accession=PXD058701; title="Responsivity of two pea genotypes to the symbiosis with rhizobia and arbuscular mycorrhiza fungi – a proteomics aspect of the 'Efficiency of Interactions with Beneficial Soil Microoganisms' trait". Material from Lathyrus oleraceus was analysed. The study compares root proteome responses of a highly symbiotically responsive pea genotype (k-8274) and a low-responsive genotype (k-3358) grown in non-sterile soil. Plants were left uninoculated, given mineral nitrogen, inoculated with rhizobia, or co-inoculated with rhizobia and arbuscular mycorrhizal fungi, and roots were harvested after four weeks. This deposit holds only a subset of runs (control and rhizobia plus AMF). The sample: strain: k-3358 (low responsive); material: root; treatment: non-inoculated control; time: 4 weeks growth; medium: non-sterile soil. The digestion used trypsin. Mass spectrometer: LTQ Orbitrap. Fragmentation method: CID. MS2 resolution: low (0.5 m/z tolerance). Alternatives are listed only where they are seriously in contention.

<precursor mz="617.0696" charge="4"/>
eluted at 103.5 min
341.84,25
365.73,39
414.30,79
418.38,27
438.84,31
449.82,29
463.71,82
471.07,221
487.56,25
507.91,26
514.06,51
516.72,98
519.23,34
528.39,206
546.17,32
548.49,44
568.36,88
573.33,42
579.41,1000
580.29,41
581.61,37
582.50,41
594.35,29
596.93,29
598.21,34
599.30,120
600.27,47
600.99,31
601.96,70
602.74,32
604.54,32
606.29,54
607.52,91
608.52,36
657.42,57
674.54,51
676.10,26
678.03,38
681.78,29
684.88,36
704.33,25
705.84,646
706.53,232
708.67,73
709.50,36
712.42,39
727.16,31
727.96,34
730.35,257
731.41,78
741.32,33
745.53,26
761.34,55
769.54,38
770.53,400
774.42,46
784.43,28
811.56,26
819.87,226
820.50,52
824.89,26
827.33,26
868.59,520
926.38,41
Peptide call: LKEMDLPVEPYEWYLDLRR
Certainty: fairly high
Mods: none
Elemental formula: C114H173N27O32S
Calculated mass: 2464.2461 Da
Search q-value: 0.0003
Protein match: asparagine--tRNA ligase (KIW84_070547, A0A9D4VGH7)
Protein positions: 510-528
Species: Pisum sativum
Order not fixed by the main ion series: L1-L6, P10-R19
Fragment ions:
b8++: 463.71
y10+++: 471.07
b9++: 528.39
y13+++: 579.41
b5-H2O: 599.30
y10++: 705.84
b6: 730.35
b6 isotope: 731.41
y11++: 770.53
y12++: 819.87
y13++: 868.59